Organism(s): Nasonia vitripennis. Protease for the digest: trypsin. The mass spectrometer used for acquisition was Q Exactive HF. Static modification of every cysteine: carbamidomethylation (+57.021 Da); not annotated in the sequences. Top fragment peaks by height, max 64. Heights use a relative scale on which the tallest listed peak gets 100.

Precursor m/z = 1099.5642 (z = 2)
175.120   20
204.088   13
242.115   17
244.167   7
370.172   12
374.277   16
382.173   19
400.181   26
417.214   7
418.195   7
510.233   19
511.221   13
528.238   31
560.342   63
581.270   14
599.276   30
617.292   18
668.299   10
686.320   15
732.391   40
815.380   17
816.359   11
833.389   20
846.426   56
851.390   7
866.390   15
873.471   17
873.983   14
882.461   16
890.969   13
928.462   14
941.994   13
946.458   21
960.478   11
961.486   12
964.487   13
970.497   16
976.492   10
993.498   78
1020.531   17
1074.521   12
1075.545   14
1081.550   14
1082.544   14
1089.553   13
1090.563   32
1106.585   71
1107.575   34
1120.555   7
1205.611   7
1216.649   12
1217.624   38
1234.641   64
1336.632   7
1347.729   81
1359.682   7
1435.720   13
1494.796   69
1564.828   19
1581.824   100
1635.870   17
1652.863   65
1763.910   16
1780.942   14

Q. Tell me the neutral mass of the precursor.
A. 2197.114 Da, the result of (m/z minus 1.00728) times 2.

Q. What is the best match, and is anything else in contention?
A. {"GTTGTQASFLQLFNGDGEKVK": 0.90}

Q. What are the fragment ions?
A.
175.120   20 [n/a]
204.088   13 [n/a]
242.115   17 [b3-H2O]
244.167   7 [n/a]
370.172   12 [n/a]
374.277   16 [y3]
382.173   19 [n/a]
400.181   26 [b5-H2O]
417.214   7 [n/a]
418.195   7 [b5]
510.233   19 [n/a]
511.221   13 [n/a]
528.238   31 [b6-H2O]
560.342   63 [y5]
581.270   14 [n/a]
599.276   30 [b7-H2O]
617.292   18 [b7]
668.299   10 [n/a]
686.320   15 [b8-H2O]
732.391   40 [y7]
815.380   17 [n/a]
816.359   11 [n/a]
833.389   20 [b9-H2O]
846.426   56 [y8]
851.390   7 [b9]
866.390   15 [n/a]
873.471   17 [n/a]
873.983   14 [n/a]
882.461   16 [y16-NH3^2]
890.969   13 [y16^2]
928.462   14 [n/a]
941.994   13 [n/a]
946.458   21 [b10-H2O]
960.478   11 [n/a]
961.486   12 [y18-NH3^2]
964.487   13 [b10]
970.497   16 [n/a]
976.492   10 [n/a]
993.498   78 [y9]
1020.531   17 [y19^2]
1074.521   12 [b11-H2O]
1075.545   14 [n/a]
1081.550   14 [n/a]
1082.544   14 [n/a]
1089.553   13 [y10-NH3]
1090.563   32 [parent-H2O^2]
1106.585   71 [y10]
1107.575   34 [n/a]
1120.555   7 [n/a]
1205.611   7 [b12]
1216.649   12 [y11-H2O]
1217.624   38 [y11-NH3]
1234.641   64 [y11]
1336.632   7 [n/a]
1347.729   81 [y12]
1359.682   7 [n/a]
1435.720   13 [n/a]
1494.796   69 [y13]
1564.828   19 [y14-NH3]
1581.824   100 [y14]
1635.870   17 [n/a]
1652.863   65 [y15]
1763.910   16 [y16-NH3]
1780.942   14 [y16]

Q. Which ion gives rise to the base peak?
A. You are looking at y14 at m/z 1581.824, which corresponds to the last 14 residues (SFLQLFNGDGEKVK), charge 1+.